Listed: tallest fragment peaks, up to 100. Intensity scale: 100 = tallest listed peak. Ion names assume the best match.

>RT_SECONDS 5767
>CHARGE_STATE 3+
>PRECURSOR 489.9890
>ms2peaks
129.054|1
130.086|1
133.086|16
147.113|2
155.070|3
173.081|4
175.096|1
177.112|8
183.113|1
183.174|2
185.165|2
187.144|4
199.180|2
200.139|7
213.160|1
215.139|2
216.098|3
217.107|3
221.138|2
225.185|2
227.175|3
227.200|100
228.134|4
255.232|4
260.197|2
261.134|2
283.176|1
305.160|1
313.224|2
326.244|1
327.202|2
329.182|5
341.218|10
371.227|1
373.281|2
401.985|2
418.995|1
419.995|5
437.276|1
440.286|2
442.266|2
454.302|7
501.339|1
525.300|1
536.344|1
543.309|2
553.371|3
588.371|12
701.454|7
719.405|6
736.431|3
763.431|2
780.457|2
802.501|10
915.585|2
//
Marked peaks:
147.11  y1
260.20  y2
373.28  y3
187.14  y3²⁺
501.34  y4
588.37  y5
701.45  y6
802.50  y7
915.59  y8
228.13  b2
341.22  b3
454.30  b4
553.37  b5
130.09  y1-NH3
437.28  b4-NH3
536.34  b5-NH3
200.14  a2
313.22  a3
326.24  internal-LLV
329.18  internal-LSQ
442.27  internal-LSQL
Ranking:
- NLLLVITLSQLIK [0.99]
Calculated mass: 1466.9436 Da
Intensity explained: 31%
Cleavages seen: 11 of 12
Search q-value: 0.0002
Protein match: Eukaryotic translation initiation factor 3 subunit F-1 (eIF3f1, Q9VN50)
Position in protein: 253-265
Protein's organism: Drosophila melanogaster
Measured neutral mass: 1466.945 Da

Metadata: Biological source: Drosophila melanogaster. Experimental condition: material: ovary; extract: streptavidin-enriched biotinylated peptides. The sample was digested using trypsin. Spectra were recorded on Orbitrap Eclipse using HCD fragmentation.